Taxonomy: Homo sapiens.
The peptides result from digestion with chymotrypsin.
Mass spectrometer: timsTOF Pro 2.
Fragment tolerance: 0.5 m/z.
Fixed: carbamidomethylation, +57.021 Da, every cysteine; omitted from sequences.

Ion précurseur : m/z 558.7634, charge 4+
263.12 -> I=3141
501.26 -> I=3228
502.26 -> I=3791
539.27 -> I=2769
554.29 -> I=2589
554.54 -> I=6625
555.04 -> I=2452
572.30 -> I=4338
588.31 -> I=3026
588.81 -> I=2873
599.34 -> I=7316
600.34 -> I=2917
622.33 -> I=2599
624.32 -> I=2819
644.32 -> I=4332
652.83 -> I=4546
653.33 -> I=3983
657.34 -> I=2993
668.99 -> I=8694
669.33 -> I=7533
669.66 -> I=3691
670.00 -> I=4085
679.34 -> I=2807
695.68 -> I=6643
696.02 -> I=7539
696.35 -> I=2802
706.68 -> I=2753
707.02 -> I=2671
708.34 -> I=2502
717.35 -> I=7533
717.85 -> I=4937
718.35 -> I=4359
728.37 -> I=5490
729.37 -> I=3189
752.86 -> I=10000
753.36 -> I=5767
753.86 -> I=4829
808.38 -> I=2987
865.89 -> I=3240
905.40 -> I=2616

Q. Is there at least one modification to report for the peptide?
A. No reportable modification.

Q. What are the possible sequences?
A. {"NLKDAGEAEEGKRDKNDVDE": "99%"}

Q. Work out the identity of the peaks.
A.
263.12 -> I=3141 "y2"
501.26 -> I=3228 "?"
502.26 -> I=3791 "?"
539.27 -> I=2769 "?"
554.29 -> I=2589 "?"
554.54 -> I=6625 "precursor-H2O++++"
555.04 -> I=2452 "?"
572.30 -> I=4338 "?"
588.31 -> I=3026 "y10++ or y16+++"
588.81 -> I=2873 "?"
599.34 -> I=7316 "b6"
600.34 -> I=2917 "b6 13C"
622.33 -> I=2599 "?"
624.32 -> I=2819 "b17+++"
644.32 -> I=4332 "?"
652.83 -> I=4546 "y11++"
653.33 -> I=3983 "?"
657.34 -> I=2993 "b18+++"
668.99 -> I=8694 "?"
669.33 -> I=7533 "y18+++"
669.66 -> I=3691 "?"
670.00 -> I=4085 "?"
679.34 -> I=2807 "?"
695.68 -> I=6643 "?"
696.02 -> I=7539 "b19+++"
696.35 -> I=2802 "?"
706.68 -> I=2753 "?"
707.02 -> I=2671 "y19+++"
708.34 -> I=2502 "y12-H2O++"
717.35 -> I=7533 "y12++"
717.85 -> I=4937 "?"
718.35 -> I=4359 "?"
728.37 -> I=5490 "b7"
729.37 -> I=3189 "b7 13C"
752.86 -> I=10000 "y13++"
753.36 -> I=5767 "?"
753.86 -> I=4829 "?"
808.38 -> I=2987 "y14-H2O++"
865.89 -> I=3240 "?"
905.40 -> I=2616 "?"